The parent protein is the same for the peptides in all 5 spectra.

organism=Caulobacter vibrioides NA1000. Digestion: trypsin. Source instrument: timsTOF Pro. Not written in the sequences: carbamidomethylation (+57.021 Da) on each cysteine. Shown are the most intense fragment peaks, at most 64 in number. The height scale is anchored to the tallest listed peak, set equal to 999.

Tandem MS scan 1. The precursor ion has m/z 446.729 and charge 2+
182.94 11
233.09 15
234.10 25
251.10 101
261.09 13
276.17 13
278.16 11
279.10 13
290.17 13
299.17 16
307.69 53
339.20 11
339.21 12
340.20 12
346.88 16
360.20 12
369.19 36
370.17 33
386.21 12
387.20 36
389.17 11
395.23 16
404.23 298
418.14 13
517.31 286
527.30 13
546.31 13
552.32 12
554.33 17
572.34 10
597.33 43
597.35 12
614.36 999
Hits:
1. DYPIQTR - 0.99
Ion assignments: 276.17 y2, 404.23 y3, 517.31 y4, 614.36 y5, 307.69 y5++, 279.10 b2, 386.21 y3-H2O, 387.20 y3-NH3, 597.33 y5-NH3, 299.17 y5-NH3++, 261.09 b2-H2O, 251.10 a2

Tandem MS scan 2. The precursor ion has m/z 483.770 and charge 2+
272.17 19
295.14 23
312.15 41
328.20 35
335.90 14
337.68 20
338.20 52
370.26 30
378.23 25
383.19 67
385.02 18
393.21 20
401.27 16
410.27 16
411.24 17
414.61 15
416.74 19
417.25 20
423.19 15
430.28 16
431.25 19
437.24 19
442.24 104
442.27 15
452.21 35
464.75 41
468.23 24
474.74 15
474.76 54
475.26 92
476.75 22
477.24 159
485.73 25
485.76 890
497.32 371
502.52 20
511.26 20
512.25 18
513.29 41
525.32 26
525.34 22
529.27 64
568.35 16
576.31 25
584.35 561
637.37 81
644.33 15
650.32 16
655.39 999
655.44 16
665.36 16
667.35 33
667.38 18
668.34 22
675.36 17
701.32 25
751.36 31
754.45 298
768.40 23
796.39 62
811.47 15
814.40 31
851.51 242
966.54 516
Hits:
1. DPVASPKPR - 0.99
Ion assignments: 272.17 y2, 497.32 y4, 584.35 y5, 655.39 y6, 328.20 y6++, 754.45 y7, 851.51 y8, 312.15 b3, 383.19 b4, 637.37 y6-H2O, 417.25 y8-H2O++, 452.21 b5-H2O, 474.76 prec-H2O++, 475.26 prec-NH3++, 966.54 prec

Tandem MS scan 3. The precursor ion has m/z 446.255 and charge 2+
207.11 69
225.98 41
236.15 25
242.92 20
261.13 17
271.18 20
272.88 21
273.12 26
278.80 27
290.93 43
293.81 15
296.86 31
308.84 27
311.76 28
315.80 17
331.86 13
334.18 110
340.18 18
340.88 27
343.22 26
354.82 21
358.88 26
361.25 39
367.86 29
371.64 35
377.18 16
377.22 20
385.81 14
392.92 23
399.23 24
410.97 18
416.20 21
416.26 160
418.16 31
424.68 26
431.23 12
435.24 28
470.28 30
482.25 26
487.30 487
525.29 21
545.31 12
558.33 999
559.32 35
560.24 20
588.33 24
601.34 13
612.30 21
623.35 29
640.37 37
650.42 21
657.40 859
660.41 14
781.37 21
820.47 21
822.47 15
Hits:
1. AYVAAGLAR - 0.99
Ion assignments: 416.26 y4, 487.30 y5, 558.33 y6, 657.40 y7, 820.47 y8, 334.18 b3, 399.23 y4-NH3, 470.28 y5-NH3, 640.37 y7-NH3, 207.11 a2

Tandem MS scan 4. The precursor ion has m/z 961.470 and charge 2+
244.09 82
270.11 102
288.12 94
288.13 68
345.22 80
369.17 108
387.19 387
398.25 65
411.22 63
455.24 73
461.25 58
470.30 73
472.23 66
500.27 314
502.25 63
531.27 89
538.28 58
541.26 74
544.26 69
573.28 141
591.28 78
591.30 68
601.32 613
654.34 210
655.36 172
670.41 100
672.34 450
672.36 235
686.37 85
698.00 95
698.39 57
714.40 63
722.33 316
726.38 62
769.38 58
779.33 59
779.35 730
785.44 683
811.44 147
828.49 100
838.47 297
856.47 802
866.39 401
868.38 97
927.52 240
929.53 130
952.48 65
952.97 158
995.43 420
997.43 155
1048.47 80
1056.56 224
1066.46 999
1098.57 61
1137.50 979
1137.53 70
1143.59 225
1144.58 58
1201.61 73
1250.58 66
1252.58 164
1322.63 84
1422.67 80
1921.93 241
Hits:
1. DTAVLTALAAESGMMDVAR - 0.99
Ion assignments: 345.22 y3, 591.30 y5, 722.33 y6, 779.35 y7, 866.39 y8, 995.43 y9, 1066.46 y10, 1137.50 y11, 1250.58 y12, 1422.67 y14, 288.12 b3, 387.19 b4, 500.27 b5, 601.32 b6, 672.36 b7, 785.44 b8, 856.47 b9, 927.52 b10, 1056.56 b11, 1143.59 b12, 573.28 y5-H2O, 1048.47 y10-H2O, 270.11 b3-H2O, 369.17 b4-H2O, 654.34 b7-H2O, 838.47 b9-H2O, 952.48 prec-H2O++, 952.97 prec-NH3++, 1921.93 prec

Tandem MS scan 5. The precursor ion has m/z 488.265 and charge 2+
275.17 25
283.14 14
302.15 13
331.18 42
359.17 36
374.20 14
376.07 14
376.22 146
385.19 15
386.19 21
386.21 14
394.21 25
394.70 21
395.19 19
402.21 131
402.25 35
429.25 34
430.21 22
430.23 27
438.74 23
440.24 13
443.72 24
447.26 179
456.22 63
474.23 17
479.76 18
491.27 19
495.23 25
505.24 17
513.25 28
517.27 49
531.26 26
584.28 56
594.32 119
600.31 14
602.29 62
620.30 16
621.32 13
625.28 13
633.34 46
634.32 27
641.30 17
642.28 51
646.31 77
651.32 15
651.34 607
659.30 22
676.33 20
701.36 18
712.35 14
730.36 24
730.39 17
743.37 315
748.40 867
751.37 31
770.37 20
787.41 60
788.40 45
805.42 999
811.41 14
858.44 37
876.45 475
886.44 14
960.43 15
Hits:
1. VAGPGFATQK - 0.99
Ion assignments: 275.17 y2, 376.22 y3, 447.26 y4, 594.32 y5, 651.34 y6, 748.40 y7, 805.42 y8, 876.45 y9, 438.74 y9++, 600.31 b7, 701.36 b8, 429.25 y4-H2O, 430.23 y4-NH3, 633.34 y6-H2O, 634.32 y6-NH3, 730.39 y7-H2O, 787.41 y8-H2O, 788.40 y8-NH3, 394.21 y8-H2O++, 394.70 y8-NH3++, 858.44 y9-H2O, 811.41 b9-H2O, 479.76 prec-NH3++, 302.15 int PGF, 359.17 int GPGF, 602.29 int PGFATQ

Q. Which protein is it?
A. Alpha2 macroglobulin domain-containing extracellular protein (CCNA_03686, A0A0H3CDR9).